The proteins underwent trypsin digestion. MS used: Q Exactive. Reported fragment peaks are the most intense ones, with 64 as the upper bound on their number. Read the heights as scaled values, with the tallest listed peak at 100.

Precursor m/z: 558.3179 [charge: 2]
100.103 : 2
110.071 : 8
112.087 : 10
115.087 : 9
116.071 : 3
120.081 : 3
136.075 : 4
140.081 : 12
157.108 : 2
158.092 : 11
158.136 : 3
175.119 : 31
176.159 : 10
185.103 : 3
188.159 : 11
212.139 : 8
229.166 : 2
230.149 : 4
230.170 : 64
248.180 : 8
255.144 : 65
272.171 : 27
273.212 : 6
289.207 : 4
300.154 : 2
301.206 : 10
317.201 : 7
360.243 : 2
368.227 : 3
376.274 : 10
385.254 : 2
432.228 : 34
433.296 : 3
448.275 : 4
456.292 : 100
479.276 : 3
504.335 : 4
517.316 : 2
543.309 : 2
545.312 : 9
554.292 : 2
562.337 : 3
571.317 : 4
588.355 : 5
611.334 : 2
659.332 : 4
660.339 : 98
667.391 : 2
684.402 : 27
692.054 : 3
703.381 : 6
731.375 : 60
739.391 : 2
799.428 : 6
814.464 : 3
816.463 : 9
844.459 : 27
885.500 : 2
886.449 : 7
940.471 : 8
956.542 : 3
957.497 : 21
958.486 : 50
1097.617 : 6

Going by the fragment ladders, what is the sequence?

Precursor: m/z 558.3179; charge: 2+; neutral mass: 1114.621 Da.

y fragments, read from the C-terminus, starting with one water and one proton (19.018):
y1 175.119: +156.101 = R
y2 272.171: +97.052 = P
y3 385.254: +113.083 = L/I
y4 456.292: +71.038 = A
y5 571.317: +115.025 = D
y6 684.402: +113.085 = L/I
y7 799.428: +115.026 = D
Last y ion to MH+: 316.20 = S with the terminal +229.16

The b series goes from the N-terminus, and its starting value is a proton (1.007):
b1 317.201: +316.194 = S with the terminal +229.16
b2 432.228: +115.027 = D
b3 545.312: +113.084 = L/I
b4 660.339: +115.027 = D
b5 731.375: +71.036 = A
b6 844.459: +113.084 = L/I
From: last b ion; to: whole peptide (MH+ - H2O); difference: 253.16 = a gap (could be P + R, in either order)

The peptide assignment is [TMT6plex]-SDIDALPR, for which the calculated mass is 1114.619 Da. The ladders do not distinguish L from I.

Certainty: very strong
Labelled peaks: 112.087 [immonium R-17]; 157.108 [y1-18]; 158.092 [y1-17]; 175.119 [y1]; 230.170 [whole tag]; 255.144 [y2-17]; 272.171 [y2]; 289.207 [a1]; 300.154 [internal IDA]; 317.201 [b1]; 368.227 [y3-17]; 385.254 [y3]; 432.228 [b2]; 456.292 [y4]; 517.316 [a3]; 545.312 [b3]; 554.292 [y5-17]; 571.317 [y5]; 660.339 [b4]; 684.402 [y6]; 703.381 [a5]; 731.375 [b5]; 799.428 [y7]; 816.463 [a6]; 844.459 [b6]